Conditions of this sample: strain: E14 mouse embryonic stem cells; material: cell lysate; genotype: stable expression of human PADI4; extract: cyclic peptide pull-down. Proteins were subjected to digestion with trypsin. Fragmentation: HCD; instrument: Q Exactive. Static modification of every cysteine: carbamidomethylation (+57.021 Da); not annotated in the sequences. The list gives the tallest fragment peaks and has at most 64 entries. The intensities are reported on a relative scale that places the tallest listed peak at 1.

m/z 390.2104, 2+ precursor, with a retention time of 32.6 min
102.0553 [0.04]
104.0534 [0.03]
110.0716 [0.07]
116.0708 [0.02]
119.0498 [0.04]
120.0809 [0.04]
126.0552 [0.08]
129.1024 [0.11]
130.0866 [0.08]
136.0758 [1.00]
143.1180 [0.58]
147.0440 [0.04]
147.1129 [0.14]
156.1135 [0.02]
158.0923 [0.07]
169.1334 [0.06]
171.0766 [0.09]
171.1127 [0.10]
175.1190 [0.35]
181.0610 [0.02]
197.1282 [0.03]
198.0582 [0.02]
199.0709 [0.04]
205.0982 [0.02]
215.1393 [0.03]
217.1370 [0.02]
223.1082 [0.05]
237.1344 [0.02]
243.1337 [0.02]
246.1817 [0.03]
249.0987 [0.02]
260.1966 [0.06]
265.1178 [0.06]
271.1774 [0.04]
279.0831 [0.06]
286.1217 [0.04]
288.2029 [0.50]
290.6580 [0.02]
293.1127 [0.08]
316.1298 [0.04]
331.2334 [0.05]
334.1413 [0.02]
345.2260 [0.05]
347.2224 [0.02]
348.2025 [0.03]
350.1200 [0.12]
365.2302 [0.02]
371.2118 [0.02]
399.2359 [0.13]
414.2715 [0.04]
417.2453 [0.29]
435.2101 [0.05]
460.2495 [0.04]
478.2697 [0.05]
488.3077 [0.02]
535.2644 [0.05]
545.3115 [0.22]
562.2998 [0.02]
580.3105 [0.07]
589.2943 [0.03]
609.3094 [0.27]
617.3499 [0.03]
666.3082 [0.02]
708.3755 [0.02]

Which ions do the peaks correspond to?
  147.1129 y1 +K
  260.1966 y2 +I
  331.2334 y3 +A
  478.2697 y4 +M[+15.9949]
  609.3094 y5 +M
  708.3755 y6 +V
  171.1127 b2 +AV
  129.1024 y1-H2O
  130.0866 y1-NH3
  414.2715 y4-CH4SO
  545.3115 y5-CH4SO
  143.1180 a2
  350.1200 int MM[+15.9949]A
  104.0534 M immonium

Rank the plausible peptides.
AVMM[+15.9949]AIK
How sure: very strong

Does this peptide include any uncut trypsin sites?
Zero.

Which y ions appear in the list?
y1, y2, y3, y4, y5 and y6.

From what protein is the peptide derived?
Isoleucine--tRNA ligase, cytoplasmic (Iars1, Q8BU30), residues 911 to 917.

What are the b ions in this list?
b2.